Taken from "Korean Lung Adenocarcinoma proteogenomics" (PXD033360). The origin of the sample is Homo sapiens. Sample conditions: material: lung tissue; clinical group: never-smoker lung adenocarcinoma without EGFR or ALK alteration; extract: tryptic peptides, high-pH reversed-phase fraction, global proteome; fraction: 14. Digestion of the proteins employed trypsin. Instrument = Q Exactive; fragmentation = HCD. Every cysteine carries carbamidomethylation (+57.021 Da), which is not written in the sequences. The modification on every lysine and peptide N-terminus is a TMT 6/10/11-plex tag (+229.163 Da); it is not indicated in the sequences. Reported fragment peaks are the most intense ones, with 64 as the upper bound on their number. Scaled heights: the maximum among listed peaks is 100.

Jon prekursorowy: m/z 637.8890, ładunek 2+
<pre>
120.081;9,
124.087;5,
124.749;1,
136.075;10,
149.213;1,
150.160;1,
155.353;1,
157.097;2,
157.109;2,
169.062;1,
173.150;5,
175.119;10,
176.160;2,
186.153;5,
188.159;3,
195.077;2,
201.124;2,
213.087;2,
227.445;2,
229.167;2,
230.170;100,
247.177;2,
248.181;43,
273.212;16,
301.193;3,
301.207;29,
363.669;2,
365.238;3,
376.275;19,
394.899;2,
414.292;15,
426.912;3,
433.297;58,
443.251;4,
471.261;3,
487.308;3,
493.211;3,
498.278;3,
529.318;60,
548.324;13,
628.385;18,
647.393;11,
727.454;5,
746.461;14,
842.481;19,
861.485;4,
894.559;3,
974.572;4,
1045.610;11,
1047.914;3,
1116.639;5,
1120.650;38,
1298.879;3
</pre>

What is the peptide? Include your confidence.
ALDVVDGK
How sure: confident
Other candidates: nothing close

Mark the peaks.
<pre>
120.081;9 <?>,
124.087;5 <?>,
124.749;1 <?>,
136.075;10 <?>,
149.213;1 <?>,
150.160;1 <?>,
155.353;1 <?>,
157.097;2 <?>,
157.109;2 <?>,
169.062;1 <?>,
173.150;5 <?>,
175.119;10 <?>,
176.160;2 <?>,
186.153;5 <?>,
188.159;3 <?>,
195.077;2 <?>,
201.124;2 <?>,
213.087;2 <?>,
227.445;2 <?>,
229.167;2 <?>,
230.170;100 <whole tag>,
247.177;2 <?>,
248.181;43 <?>,
273.212;16 <a1>,
301.193;3 <?>,
301.207;29 <b1>,
363.669;2 <?>,
365.238;3 <?>,
376.275;19 <y1>,
394.899;2 <?>,
414.292;15 <b2>,
426.912;3 <?>,
433.297;58 <y2>,
443.251;4 <?>,
471.261;3 <?>,
487.308;3 <?>,
493.211;3 <?>,
498.278;3 <?>,
529.318;60 <b3>,
548.324;13 <y3>,
628.385;18 <b4>,
647.393;11 <y4>,
727.454;5 <b5>,
746.461;14 <y5>,
842.481;19 <b6>,
861.485;4 <y6>,
894.559;3 <?>,
974.572;4 <y7>,
1045.610;11 <?>,
1047.914;3 <?>,
1116.639;5 <?>,
1120.650;38 <?>,
1298.879;3 <?>
</pre>

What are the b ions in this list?
b1, b2, b3, b4, b5 and b6.

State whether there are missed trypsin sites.
There are none.